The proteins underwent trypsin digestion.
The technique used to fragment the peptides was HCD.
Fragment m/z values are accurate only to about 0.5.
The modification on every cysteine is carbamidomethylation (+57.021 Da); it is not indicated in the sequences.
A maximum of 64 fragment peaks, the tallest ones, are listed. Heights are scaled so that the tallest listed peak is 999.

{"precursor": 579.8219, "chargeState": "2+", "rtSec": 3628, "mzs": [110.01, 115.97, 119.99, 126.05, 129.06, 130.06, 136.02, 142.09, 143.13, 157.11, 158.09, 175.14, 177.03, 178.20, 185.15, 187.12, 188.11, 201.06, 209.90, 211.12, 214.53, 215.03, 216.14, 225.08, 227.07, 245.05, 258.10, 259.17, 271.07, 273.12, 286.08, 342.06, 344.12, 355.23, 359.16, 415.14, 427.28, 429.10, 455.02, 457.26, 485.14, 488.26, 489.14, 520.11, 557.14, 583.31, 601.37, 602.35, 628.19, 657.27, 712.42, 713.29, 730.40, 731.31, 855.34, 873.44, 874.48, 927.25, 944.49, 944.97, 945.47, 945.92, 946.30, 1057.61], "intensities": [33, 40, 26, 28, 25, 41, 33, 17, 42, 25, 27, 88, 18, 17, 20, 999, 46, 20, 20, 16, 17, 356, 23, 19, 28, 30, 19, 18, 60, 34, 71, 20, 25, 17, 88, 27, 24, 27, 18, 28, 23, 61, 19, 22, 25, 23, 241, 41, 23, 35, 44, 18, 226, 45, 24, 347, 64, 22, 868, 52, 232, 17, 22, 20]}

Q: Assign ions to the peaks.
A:
175.14 → y2 +GV
944.49 → y9
215.03 → b2 +LT
557.14 → b5 +VNE
628.19 → b6 +A
855.34 → b8 +VK
157.11 → y2-H2O
415.14 → y4-NH3
187.12 → a2

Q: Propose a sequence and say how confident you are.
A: {"LTVNEAVKEGV": "firm"}

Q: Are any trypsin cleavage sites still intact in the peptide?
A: Uncut after K8; total 1.

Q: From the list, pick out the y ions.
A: y2 and y9.

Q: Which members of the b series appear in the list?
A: b2, b5, b6 and b8.

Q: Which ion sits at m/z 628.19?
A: At m/z 628.19: b6, corresponding to the first 6 residues (LTVNEA), charge 1+.